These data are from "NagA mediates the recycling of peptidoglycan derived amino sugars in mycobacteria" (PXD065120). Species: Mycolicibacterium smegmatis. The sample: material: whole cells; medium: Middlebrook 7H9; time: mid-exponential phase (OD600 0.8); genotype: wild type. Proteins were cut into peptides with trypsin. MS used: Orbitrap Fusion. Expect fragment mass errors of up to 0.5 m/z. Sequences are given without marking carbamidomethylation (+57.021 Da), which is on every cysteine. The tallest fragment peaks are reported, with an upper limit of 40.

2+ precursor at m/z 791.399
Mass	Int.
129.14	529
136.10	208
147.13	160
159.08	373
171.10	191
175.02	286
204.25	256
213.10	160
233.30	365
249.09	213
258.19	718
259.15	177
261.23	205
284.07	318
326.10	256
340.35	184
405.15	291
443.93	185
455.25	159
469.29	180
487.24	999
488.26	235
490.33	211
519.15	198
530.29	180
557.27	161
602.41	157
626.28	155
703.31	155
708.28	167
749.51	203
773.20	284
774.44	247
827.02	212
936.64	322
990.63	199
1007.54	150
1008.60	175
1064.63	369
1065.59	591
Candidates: {"TGVFLGAYATNPADGK": "99%"}
Mods: none
Formula: C71H108N18O23
Calculated mass: 1580.7835 Da
Matched intensity: 49%
Bonds covered: 10 of 15
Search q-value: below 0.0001
Protein match: Leucine--tRNA ligase (leuS, A0R7H5)
Identified fragments: y1-H2O 129.14, imm. Y 136.10, y1 147.13, b2 159.08, y2 204.25, b3 258.19, b4 405.15, y5 487.24, y5 isotope 488.26, a5 490.33, b6-H2O 557.27, y8 773.20, y9 936.64, y10 1007.54, y11 1064.63